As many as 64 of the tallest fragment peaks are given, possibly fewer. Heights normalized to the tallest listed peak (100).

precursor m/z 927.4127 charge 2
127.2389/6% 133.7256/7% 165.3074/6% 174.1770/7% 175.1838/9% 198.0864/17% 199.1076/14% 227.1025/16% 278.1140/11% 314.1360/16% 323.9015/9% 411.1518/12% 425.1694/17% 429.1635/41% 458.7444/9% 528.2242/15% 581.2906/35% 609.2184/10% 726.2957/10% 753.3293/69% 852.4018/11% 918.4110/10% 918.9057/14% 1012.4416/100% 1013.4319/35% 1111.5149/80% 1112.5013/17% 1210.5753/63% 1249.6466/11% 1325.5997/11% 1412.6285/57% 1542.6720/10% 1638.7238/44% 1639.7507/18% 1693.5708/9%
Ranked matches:
  QSPESDVVC[Carbamidomethyl]VGDVC[Carbamidomethyl]FR (confidence 99%)
PTMs: carbamidomethylation on C9 and carbamidomethylation on C14
Molecular formula: C76H120N22O28S2
Calculated mass: 1852.8084 Da
Intensity explained: 76%
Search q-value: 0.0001
Protein match: UBX domain-containing protein 4 (LOC113504322, A0A7E5WNQ9)
Location: 183-198
Species: Trichoplusia ni
Explained peaks: 198.0864: b2-H2O, 199.1076: int(PE-CO), 227.1025: int(PE), 314.1360: int(SPE), 425.1694: b4-NH3, 429.1635: int(PESD), 581.2906: y4, 726.2957: b7-NH3, 753.3293: y6, 852.4018: y7, 918.4110: p-H2O^2+, 918.9057: p-NH3^2+, 1012.4416: y8, 1111.5149: y9, 1210.5753: y10, 1325.5997: y11, 1412.6285: y12, 1638.7238: y14

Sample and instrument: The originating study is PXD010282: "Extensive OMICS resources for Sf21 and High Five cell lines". Organisms in this study: Spodoptera frugiperda and Trichoplusia ni. The sample: strain: High Five; material: cells; extract: tryptic peptides, high pH reversed-phase prefractionated; method: MaxQuant Andromeda peak list, HCD FTMS. The proteins were cleaved with trypsin. Note that fragments of known charge are reported as if singly charged.